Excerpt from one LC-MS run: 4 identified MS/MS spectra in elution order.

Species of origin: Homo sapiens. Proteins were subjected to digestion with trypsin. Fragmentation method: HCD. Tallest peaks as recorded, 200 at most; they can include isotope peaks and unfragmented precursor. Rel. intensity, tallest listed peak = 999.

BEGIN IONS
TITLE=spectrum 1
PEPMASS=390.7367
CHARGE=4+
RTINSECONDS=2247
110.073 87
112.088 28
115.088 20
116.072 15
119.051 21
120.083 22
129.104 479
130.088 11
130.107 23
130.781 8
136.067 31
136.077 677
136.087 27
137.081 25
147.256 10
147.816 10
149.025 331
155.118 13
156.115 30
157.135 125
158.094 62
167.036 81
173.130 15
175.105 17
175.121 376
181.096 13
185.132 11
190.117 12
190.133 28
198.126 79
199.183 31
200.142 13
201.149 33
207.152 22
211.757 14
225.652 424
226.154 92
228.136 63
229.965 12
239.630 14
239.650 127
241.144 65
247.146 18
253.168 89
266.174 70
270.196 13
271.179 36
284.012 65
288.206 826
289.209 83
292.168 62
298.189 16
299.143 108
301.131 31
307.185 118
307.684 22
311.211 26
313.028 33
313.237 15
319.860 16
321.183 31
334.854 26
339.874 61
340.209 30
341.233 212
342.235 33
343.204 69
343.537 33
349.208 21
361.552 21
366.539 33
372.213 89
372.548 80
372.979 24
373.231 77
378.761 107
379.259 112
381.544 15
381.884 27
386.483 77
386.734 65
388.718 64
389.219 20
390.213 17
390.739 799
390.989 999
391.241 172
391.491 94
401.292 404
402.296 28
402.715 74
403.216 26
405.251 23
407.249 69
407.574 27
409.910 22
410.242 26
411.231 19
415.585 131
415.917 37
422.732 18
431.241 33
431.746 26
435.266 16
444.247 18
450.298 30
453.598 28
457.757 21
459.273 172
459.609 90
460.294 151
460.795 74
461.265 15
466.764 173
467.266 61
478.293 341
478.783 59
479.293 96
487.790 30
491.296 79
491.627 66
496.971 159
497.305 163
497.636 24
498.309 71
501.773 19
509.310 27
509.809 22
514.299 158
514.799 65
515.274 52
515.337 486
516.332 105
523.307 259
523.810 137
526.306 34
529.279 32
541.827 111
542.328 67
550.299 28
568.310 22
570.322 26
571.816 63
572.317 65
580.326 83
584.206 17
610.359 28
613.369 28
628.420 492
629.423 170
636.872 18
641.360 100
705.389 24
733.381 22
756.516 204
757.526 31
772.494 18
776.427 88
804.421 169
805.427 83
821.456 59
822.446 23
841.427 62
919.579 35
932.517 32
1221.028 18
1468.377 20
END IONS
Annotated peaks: 175.121 [y1 +R], 288.206 [y2 +I], 401.292 [y3 +I], 201.149 [y3^2], 515.337 [y4 +N], 628.420 [y5 +L], 756.516 [y6 +K], 378.761 [y6^2], 919.579 [y7 +Y], 460.294 [y7^2], 541.827 [y8^2 +Y], 361.552 [y8^3], 610.359 [y9^2 +H], 459.273 [y10^3 +R], 496.971 [y11^3 +L], 372.979 [y11^4], 185.132 [b2 +AL], 341.233 [b3 +R], 478.293 [b4 +H], 239.650 [b4^2], 641.360 [b5 +Y], 321.183 [b5^2], 804.421 [b6 +Y], 402.715 [b6^2], 932.517 [b7 +K], 466.764 [b7^2], 523.307 [b8^2 +L], 349.208 [b8^3], 580.326 [b9^2 +N], 636.872 [b10^2 +I], 158.094 [y1-17], 270.196 [y2-18], 271.179 [y2-17], 461.265 [b4-17], 457.757 [b7-18^2], 514.299 [b8-18^2], 571.816 [b9-17^2], 157.135 [a2], 313.237 [a3], 450.298 [a4], 776.427 [a6], 386.483 [precursor-17^4], 390.739 [precursor^4], 200.142 [internal LN-28], 228.136 [internal LN], 292.168 [internal YK], 301.131 [internal HY], 405.251 [internal YKL], 570.322 [internal LRHY], 110.073 [immonium H], 112.088 [immonium R-17], 136.077 [immonium Y], 137.081 [immonium Y+i], 289.209 [y2+i], 342.235 [b3+i], 386.734 [precursor-17^4+i], 390.989 [precursor^4+i], 391.241 [precursor^4+2i], 391.491 [precursor^4+3i], 402.296 [y3+i], 403.216 [b6^2+i], 459.609 [y10^3+i], 460.795 [y7^2+i], 467.266 [b7^2+i], 479.293 [b4+i], 497.305 [y11^3+i], 497.636 [y11^3+2i], 514.799 [b8-18^2+i], 523.810 [b8^2+i], 542.328 [y8^2+i], 572.317 [b9-17^2+i], 629.423 [y5+i], 757.526 [y6+i], 805.427 [b6+i]
Candidate: ALRHYYKLNIIR (prob. 0.99)

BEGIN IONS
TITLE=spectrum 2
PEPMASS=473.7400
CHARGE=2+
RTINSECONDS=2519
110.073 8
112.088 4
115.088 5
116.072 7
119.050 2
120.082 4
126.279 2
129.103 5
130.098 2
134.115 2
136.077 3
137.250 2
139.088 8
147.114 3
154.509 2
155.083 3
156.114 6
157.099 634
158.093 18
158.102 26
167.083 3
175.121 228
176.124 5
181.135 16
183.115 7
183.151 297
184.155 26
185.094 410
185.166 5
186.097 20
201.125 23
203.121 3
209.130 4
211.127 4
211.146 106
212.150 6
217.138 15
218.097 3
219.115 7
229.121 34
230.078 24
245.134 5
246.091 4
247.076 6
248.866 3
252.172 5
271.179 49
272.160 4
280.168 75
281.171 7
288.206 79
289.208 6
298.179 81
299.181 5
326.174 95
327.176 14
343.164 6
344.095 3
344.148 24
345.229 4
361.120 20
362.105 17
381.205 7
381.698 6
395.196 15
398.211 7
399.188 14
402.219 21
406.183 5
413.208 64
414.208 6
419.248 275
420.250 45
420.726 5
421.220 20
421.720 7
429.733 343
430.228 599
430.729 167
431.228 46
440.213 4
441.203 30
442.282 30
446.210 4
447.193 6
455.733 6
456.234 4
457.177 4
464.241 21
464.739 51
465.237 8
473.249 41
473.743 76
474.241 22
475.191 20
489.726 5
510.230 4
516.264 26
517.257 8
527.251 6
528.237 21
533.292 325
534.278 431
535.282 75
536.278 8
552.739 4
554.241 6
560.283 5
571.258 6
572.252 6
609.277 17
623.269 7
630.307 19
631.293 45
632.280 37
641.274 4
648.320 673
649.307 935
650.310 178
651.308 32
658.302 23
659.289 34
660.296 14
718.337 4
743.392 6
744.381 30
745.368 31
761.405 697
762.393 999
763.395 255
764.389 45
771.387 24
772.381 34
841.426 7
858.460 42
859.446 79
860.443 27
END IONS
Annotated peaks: 175.121 [y1 +R], 288.206 [y2 +I], 419.248 [y3 +M], 534.278 [y4 +N[+0.9840]], 649.307 [y5 +D], 762.393 [y6 +L], 381.698 [y6^2], 859.446 [y7 +P], 430.228 [y7^2], 185.094 [b2 +SP], 298.179 [b3 +L], 413.208 [b4 +D], 528.237 [b5 +N[+0.9840]], 158.093 [y1-17], 271.179 [y2-17], 402.219 [y3-17], 516.264 [y4-18], 517.257 [y4-17], 631.293 [y5-18], 632.280 [y5-17], 744.381 [y6-18], 745.368 [y6-17], 841.426 [y7-18], 421.220 [y7-18^2], 167.083 [b2-18], 280.168 [b3-18], 395.196 [b4-18], 510.230 [b5-18], 641.274 [b6-18], 157.099 [a2], 464.739 [precursor-18^2], 473.743 [precursor^2], 183.151 [internal PL-28], 201.125 [internal LD-28], 211.146 [internal PL], 217.138 [internal MI-28], 229.121 [internal LD], 245.134 [internal MI], 247.076 [internal N[+0.9840]M], 326.174 [internal PLD], 344.148 [internal LDN[+0.9840]], 362.105 [internal DN[+0.9840]M], 441.203 [internal PLDN[+0.9840]], 475.191 [internal LDN[+0.9840]M], 112.088 [immonium R-17], 158.102 [a2+i], 176.124 [y1+i], 184.155 [internal PL-28+i], 186.097 [b2+i], 212.150 [internal PL+i], 281.171 [b3-18+i], 289.208 [y2+i], 299.181 [b3+i], 327.176 [internal PLD+i], 414.208 [b4+i], 420.250 [y3+i], 421.720 [y7-18^2+i], 430.729 [y7^2+i], 431.228 [y7^2+2i], 465.237 [precursor-18^2+i], 474.241 [precursor^2+i], 535.282 [y4+i], 650.310 [y5+i], 651.308 [y5+2i], 763.395 [y6+i], 860.443 [y7+i]
Candidate: SPLDN[+0.9840]MIR (prob. 0.99)

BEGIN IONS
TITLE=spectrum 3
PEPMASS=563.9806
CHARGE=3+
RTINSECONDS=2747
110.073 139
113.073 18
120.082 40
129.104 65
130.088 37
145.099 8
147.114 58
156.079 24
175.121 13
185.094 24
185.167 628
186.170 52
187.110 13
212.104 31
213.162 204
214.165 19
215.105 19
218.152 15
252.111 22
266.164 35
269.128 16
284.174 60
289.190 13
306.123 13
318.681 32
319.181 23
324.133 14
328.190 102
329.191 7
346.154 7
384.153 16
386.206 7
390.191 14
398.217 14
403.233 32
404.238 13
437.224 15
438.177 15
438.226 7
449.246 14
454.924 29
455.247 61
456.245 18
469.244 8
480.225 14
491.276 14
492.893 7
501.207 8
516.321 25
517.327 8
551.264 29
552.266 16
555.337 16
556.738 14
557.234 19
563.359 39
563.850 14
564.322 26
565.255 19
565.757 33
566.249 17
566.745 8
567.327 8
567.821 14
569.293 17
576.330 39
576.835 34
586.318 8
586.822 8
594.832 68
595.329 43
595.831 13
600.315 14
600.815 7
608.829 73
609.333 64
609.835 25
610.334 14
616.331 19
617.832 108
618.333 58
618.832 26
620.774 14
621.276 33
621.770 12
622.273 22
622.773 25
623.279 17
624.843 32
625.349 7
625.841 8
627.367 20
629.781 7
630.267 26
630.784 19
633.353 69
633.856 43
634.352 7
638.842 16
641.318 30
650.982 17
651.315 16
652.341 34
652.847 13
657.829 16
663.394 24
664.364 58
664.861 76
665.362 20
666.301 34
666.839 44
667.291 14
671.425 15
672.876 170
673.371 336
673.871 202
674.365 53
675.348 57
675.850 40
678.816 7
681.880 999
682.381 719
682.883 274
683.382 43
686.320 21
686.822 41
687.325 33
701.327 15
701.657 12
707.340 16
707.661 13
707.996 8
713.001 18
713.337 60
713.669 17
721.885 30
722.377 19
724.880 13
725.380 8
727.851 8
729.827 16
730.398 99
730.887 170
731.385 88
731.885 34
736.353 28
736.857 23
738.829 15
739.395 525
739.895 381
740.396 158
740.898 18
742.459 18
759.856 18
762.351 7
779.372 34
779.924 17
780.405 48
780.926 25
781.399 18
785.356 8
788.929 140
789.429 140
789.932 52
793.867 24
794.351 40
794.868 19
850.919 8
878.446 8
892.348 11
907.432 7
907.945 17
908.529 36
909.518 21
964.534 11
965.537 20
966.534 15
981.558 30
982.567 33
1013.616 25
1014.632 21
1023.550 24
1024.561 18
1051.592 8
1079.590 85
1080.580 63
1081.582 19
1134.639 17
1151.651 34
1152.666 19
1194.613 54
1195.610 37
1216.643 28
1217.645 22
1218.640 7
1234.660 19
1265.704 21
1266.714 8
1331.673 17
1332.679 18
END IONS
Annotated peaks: 147.114 [y1 +K], 284.174 [y2 +H], 398.217 [y3 +N], 641.318 [y5 +WG], 491.276 [y8^2 +ARL], 1151.651 [y10 +GL], 576.330 [y10^2], 1265.704 [y11 +N], 633.353 [y11^2], 681.880 [y12^2 +P], 454.924 [y12^3], 739.395 [y13^2 +D], 788.929 [y14^2 +V], 213.162 [b2 +IV], 328.190 [b3 +D], 129.104 [y1-18], 130.088 [y1-17], 266.164 [y2-18], 567.821 [y10-17^2], 624.843 [y11-17^2], 673.371 [y12-17^2], 730.887 [y13-17^2], 779.924 [y14-18^2], 185.167 [a2], 187.110 [internal VD-28], 212.104 [internal PN], 215.105 [internal VD], 252.111 [internal NH], 269.128 [internal PNG], 384.153 [internal DPNG], 110.073 [immonium H], 186.170 [a2+i], 214.165 [b2+i], 329.191 [b3+i], 576.835 [y10^2+i], 625.349 [y11-17^2+i], 633.856 [y11^2+i], 634.352 [y11^2+2i], 673.871 [y12-17^2+i], 682.381 [y12^2+i], 682.883 [y12^2+2i], 683.382 [y12^2+3i], 731.385 [y13-17^2+i], 731.885 [y13-17^2+2i], 739.895 [y13^2+i], 740.396 [y13^2+2i], 740.898 [y13^2+3i], 789.429 [y14^2+i], 789.932 [y14^2+2i], 1266.714 [y11+i]
Candidate: IVDPNGLARLWGNHK (prob. 0.99)

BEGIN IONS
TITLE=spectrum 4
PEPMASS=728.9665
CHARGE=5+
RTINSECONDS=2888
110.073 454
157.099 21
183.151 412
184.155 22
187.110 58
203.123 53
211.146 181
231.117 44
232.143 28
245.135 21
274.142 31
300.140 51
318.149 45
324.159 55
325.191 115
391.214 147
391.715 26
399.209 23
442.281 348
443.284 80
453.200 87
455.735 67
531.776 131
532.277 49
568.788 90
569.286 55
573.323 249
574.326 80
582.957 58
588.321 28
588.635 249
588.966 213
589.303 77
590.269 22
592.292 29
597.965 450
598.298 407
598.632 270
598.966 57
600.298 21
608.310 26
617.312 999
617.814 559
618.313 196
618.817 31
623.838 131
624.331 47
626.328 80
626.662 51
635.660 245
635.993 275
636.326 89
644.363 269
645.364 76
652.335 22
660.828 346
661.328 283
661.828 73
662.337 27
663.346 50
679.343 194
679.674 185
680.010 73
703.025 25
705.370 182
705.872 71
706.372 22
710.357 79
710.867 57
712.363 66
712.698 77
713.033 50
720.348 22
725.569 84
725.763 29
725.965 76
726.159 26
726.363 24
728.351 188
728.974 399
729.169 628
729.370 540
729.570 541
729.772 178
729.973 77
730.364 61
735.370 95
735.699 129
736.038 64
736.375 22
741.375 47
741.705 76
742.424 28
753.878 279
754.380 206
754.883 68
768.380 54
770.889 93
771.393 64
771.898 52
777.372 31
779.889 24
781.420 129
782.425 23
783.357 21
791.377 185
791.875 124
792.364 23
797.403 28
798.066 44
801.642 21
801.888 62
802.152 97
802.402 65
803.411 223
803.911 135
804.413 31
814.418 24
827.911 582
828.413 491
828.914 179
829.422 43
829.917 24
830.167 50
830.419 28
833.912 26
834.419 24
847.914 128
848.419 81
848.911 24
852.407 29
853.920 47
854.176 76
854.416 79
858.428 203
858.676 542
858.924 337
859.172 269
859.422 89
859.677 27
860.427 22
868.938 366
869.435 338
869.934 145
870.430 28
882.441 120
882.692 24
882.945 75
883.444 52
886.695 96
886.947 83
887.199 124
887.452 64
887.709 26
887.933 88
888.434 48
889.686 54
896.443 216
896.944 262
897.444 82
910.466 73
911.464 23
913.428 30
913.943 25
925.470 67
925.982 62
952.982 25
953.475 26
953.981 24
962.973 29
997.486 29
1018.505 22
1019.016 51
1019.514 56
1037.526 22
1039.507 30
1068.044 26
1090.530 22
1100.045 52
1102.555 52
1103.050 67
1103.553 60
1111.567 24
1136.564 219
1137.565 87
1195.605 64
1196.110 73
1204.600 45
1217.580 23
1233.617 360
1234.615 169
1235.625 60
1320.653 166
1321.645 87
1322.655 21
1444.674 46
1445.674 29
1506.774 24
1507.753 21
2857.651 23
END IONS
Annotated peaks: 232.143 [y2 +GR], 442.281 [y4 +PI], 573.323 [y5 +M], 644.363 [y6 +A], 781.420 [y7 +H], 391.214 [y7^2], 910.466 [y8 +E], 455.735 [y8^2], 1039.507 [y9 +E], 1136.564 [y10 +P], 568.788 [y10^2], 1233.617 [y11 +P], 617.312 [y11^2], 1320.653 [y12 +S], 660.828 [y12^2], 710.357 [y13^2 +V], 753.878 [y14^2 +S], 803.411 [y15^2 +V], 868.938 [y16^2 +M], 925.470 [y17^2 +I], 211.146 [b2 +PI], 325.191 [b3 +N], 531.776 [b9^2], 588.321 [b10^2 +L], 623.838 [b11^2 +A], 705.370 [b12^2 +Y], 770.889 [b13^2 +M], 827.911 [b14^2 +N], 896.443 [b15^2 +H], 597.965 [b15^3], 952.982 [b16^2 +I], 635.660 [b16^3], 1018.505 [b17^2 +M], 679.343 [b17^3], 1068.044 [b18^2 +V], 712.363 [b18^3], 1111.567 [b19^2 +S], 741.375 [b19^3], 1204.600 [b21^2 +VS], 608.310 [y11-18^2], 887.933 [b15-17^2], 1102.555 [b19-18^2], 1195.605 [b21-18^2], 183.151 [a2], 725.569 [precursor-17^5], 728.974 [precursor^5], 187.110 [internal VS], 203.123 [internal MV-28], 231.117 [internal MV], 245.135 [internal IM], 274.142 [internal SVS], 300.140 [internal AMP], 318.149 [internal MVS], 324.159 [internal PPE], 399.209 [internal MPIG], 453.200 [internal PPEE], 110.073 [immonium H], 184.155 [a2+i], 391.715 [y7^2+i], 443.284 [y4+i], 532.277 [b9^2+i], 569.286 [y10^2+i], 574.326 [y5+i], 598.298 [b15^3+i], 598.632 [b15^3+2i], 598.966 [b15^3+3i], 617.814 [y11^2+i], 618.313 [y11^2+2i], 618.817 [y11^2+3i], 635.993 [b16^3+i], 636.326 [b16^3+2i], 645.364 [y6+i], 661.328 [y12^2+i], 661.828 [y12^2+2i], 679.674 [b17^3+i], 680.010 [b17^3+2i], 705.872 [b12^2+i], 706.372 [b12^2+2i], 712.698 [b18^3+i], 713.033 [b18^3+2i], 725.763 [precursor-17^5+i], 725.965 [precursor-17^5+2i], 726.159 [precursor-17^5+3i], 729.169 [precursor^5+i], 729.370 [precursor^5+2i], 729.570 [precursor^5+3i], 741.705 [b19^3+i], 754.380 [y14^2+i], 754.883 [y14^2+2i], 771.393 [b13^2+i], 771.898 [b13^2+2i], 782.425 [y7+i], 803.911 [y15^2+i], 804.413 [y15^2+2i], 828.413 [b14^2+i], 828.914 [b14^2+2i], 829.422 [b14^2+3i], 869.435 [y16^2+i], 869.934 [y16^2+2i], 870.430 [y16^2+3i], 888.434 [b15-17^2+i], 896.944 [b15^2+i], 897.444 [b15^2+2i], 911.464 [y8+i], 953.475 [b16^2+i], 953.981 [b16^2+2i], 1103.050 [b19-18^2+i], 1103.553 [b19-18^2+2i], 1137.565 [y10+i], 1196.110 [b21-18^2+i], 1234.615 [y11+i], 1235.625 [y11+2i]
Candidate: PINLSHREDLAYMNHIMVSVSPPEEHAMPIGR (prob. 0.99)